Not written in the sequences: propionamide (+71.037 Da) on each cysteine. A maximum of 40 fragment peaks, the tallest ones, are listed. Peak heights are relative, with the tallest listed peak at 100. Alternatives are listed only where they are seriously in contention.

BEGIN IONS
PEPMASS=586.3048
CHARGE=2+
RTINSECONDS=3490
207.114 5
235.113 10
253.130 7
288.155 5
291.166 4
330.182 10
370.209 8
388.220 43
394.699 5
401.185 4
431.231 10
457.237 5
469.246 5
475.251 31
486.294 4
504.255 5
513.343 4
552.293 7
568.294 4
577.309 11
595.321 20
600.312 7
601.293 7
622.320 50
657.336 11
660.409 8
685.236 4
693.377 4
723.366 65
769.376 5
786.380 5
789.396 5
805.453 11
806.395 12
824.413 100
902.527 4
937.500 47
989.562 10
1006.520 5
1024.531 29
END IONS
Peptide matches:
1. FSLTTFSPSGK 99%
Modified residues: none | Formula: C54H82N12O17 | Calculated mass: 1170.5921 Da | Intensity explained: 70% | Backbone bonds with an ion: 8 of 10 | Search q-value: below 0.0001 | Protein: Proteasome subunit alpha type-2 (PSMA2, P25787) | Protein positions: 8-18 | Organism: Homo sapiens | Observed mass: 1170.595 Da
Marked peaks:
291.166  y3
388.220  y4
475.251  y5
622.320  y6
723.366  y7
824.413  y8
937.500  y9
1024.531  y10
370.209  y4-H2O
457.237  y5-H2O
1006.520  y10-H2O
504.255  y10-NH3^2
330.182  b3-H2O
431.231  b4-H2O
207.114  a2

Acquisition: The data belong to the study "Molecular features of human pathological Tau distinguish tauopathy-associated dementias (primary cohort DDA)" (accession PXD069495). Biological source: Homo sapiens. Sample conditions: material: cerebral cortex; clinical group: chronic traumatic encephalopathy; extract: sarkosyl-insoluble fraction. The proteins had been digested by trypsin. Acquired on timsTOF Pro.